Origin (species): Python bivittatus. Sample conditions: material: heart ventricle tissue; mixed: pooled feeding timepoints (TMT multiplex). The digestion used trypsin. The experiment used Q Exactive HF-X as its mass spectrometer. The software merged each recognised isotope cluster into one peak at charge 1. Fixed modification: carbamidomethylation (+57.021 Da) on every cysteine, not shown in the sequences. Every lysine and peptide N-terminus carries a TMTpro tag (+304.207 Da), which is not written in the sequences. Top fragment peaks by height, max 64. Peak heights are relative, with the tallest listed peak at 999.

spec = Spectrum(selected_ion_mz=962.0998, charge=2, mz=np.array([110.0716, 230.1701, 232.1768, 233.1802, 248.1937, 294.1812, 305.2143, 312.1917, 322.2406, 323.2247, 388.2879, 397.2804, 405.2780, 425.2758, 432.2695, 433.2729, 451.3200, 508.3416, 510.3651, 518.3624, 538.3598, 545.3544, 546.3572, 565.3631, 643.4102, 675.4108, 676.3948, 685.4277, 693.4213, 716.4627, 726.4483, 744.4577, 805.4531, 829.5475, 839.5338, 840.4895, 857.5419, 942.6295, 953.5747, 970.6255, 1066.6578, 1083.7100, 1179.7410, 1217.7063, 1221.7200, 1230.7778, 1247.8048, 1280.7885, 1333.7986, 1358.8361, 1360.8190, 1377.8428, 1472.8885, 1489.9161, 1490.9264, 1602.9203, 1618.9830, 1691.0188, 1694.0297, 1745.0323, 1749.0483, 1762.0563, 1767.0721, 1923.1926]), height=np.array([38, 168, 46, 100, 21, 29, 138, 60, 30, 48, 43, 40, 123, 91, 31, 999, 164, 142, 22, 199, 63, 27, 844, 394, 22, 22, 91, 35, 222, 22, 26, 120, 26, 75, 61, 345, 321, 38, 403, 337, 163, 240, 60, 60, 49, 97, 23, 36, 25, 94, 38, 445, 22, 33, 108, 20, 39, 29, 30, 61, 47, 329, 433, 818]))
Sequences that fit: {"QLPTLILFQGGK": 0.99}
Mods: only the fixed ones
Chemical formula: C78[13C]14H153N17[15N]4O22
Calculated monoisotopic mass: 1922.1850 Da
Explained intensity: 81%
Cleavages seen: 11 of 11
Source protein: Thioredoxin-related transmembrane protein 2 (TMX2, A0A9F2KU79)
Taxon: Python bivittatus
Precursor neutral mass: 1922.185 Da
Annotation:
ion	m/z
internal LPT-H2O	294.1812
cleaved tag	305.2143
internal LPT	312.1917
a1	405.2780
internal LPTL	425.2758
b1	433.2729
y1	451.3200
y2	508.3416
a2	518.3624
internal PTLIL	538.3598
b2	546.3572
y3	565.3631
b3	643.4102
y4-H2O	675.4108
y4-NH3	676.3948
internal PTLILF	685.4277
y4	693.4213
a4	716.4627
b4-H2O	726.4483
b4	744.4577
a5	829.5475
b5-H2O	839.5338
y5	840.4895
b5	857.5419
a6	942.6295
y6	953.5747
b6	970.6255
y7	1066.6578
b7	1083.7100
y8	1179.7410
b8	1230.7778
y9	1280.7885
b9	1358.8361
y10-NH3	1360.8190
y10	1377.8428
b11	1472.8885
y11	1490.9264
p	1923.1926